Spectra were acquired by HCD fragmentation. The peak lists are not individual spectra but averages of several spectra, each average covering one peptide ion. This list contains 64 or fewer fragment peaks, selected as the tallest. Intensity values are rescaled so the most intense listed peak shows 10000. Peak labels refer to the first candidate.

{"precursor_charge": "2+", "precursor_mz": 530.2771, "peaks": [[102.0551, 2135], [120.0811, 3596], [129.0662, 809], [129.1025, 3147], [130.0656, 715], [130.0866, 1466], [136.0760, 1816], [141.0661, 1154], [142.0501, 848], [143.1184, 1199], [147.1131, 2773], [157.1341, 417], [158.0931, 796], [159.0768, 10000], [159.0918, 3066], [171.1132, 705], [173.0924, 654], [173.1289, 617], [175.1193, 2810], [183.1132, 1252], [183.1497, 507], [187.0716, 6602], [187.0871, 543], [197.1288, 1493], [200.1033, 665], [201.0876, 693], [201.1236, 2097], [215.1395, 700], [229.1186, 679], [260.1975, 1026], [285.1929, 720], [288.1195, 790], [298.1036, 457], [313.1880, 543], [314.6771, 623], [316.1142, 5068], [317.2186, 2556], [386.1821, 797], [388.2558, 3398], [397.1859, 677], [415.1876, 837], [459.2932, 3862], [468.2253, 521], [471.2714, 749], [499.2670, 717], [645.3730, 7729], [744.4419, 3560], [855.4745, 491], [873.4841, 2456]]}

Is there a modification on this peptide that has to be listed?
Yes, record deamidation on N1.

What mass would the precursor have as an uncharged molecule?
Evaluating 2 × (m/z − 1.00728) gives 1058.540 Da.

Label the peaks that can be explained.
E immonium at 102.0551; internal-AG at 129.0662; y1-H2O at 129.1025; y1-NH3 at 130.0866; internal-GL-CO at 143.1184; y1 at 147.1131; a2 at 159.0768; W immonium at 159.0918; internal-GL at 171.1132; internal-AE-CO at 173.0924; b2 at 187.0716; internal-AAG at 200.1033; internal-AE at 201.0876; internal-EV-CO at 201.1236; internal-EV at 229.1186; y2 at 260.1975; a3 at 288.1195; b3-H2O at 298.1036; internal-AAGL at 313.1880; y6-NH3²⁺ at 314.6771; b3 at 316.1142; y3 at 317.2186; internal-WAAG at 386.1821; y4 at 388.2558; b4 at 415.1876; y5 at 459.2932; y6 at 645.3730; y7 at 744.4419; y8-H2O at 855.4745; y8 at 873.4841

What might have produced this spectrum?
N(deam)AEVWAAGLK 0.99

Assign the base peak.
The peak at m/z 159.0768 is assigned to a2, which represents the first 2 residues (NA), charge 1+, minus CO.

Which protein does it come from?
Putative outer membrane porin protein NmpC (nmpC, P21420), residues 237 to 246.